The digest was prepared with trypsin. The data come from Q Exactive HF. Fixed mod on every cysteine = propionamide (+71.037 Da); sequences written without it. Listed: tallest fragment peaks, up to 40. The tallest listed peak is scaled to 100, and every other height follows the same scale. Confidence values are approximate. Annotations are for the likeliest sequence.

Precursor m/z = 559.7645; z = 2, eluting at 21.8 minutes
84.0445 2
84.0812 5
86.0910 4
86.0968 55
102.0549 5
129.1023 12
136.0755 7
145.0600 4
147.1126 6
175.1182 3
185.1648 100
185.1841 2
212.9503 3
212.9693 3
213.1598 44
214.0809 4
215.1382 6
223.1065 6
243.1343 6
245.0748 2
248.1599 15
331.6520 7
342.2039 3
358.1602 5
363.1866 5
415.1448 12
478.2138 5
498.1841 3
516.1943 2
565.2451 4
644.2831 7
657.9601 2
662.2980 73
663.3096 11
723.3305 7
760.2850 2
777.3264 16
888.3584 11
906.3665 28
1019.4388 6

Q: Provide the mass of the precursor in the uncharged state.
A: M = (m/z − 1.00728) × 2 = 1117.514 Da.

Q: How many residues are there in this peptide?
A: The peptide is 10 residues long.

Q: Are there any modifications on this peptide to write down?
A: The answer is no.

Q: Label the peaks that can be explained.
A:
84.0445	imm(E-H2O)
84.0812	imm(K-NH3)
86.0968	imm(L/I)
102.0549	imm(E)
129.1023	y1-H2O+
147.1126	y1+
185.1648	a2+
213.1598	b2+
215.1382	int LE-CO
243.1343	int LE
245.0748	int ED
248.1599	y2+
331.6520	y6++
342.2039	b3+
358.1602	int LED
363.1866	y3+
415.1448	int DPSD
478.2138	y4+
516.1943	int PSDDT
565.2451	y5+
644.2831	y6-H2O+
662.2980	y6+
777.3264	y7+
888.3584	y8-H2O+
906.3665	y8+

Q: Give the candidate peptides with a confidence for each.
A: VLEDPSDDTK
Reliability: 99%

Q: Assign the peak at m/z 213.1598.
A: m/z 213.1598: b2+, the first 2 residues (VL), charge 1+.

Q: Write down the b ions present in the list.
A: b2 and b3.